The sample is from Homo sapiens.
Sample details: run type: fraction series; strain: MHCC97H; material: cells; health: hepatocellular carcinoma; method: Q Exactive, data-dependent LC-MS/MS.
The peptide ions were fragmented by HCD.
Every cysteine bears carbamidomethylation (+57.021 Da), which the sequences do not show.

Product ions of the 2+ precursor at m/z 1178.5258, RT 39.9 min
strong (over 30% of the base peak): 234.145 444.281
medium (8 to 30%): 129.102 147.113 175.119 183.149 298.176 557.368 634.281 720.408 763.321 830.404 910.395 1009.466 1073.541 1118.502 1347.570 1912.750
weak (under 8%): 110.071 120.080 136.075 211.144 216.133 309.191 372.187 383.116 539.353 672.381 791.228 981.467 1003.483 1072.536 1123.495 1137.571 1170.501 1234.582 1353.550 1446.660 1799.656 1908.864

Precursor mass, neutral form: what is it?
The calculation (m/z − 1.00728) × 2 returns 2355.037 Da.

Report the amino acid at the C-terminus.
K (lysine).

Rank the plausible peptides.
KGGEFDEFVNDDTDDDLPISK
How sure: 99%

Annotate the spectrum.
120.080 is Imm-F, 129.102 is y1-H2O, 147.113 is y1, 183.149 is internal LP-CO, 211.144 is internal LP, 216.133 is y2-H2O, 234.145 is y2, 298.176 is internal PIS, 372.187 is b4, 444.281 is y4, 539.353 is y5-H2O, 557.368 is y5, 634.281 is b6, 672.381 is y6, 763.321 is b7, 910.395 is b8, 981.467 is a9, 1003.483 is y9, 1009.466 is b9, 1118.502 is y10, 1123.495 is b10, 1347.570 is y12, 1353.550 is b12, 1446.660 is y13, 1799.656 is b16, 1912.750 is b17

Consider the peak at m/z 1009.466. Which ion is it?
The annotation at m/z 1009.466 is b9, which stands for the first 9 residues (KGGEFDEFV), charge 1+.

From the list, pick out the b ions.
b4, b6, b7, b8, b9, b10, b12, b16 and b17.

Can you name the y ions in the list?
y1, y2, y4, y5, y6, y9, y10, y12 and y13.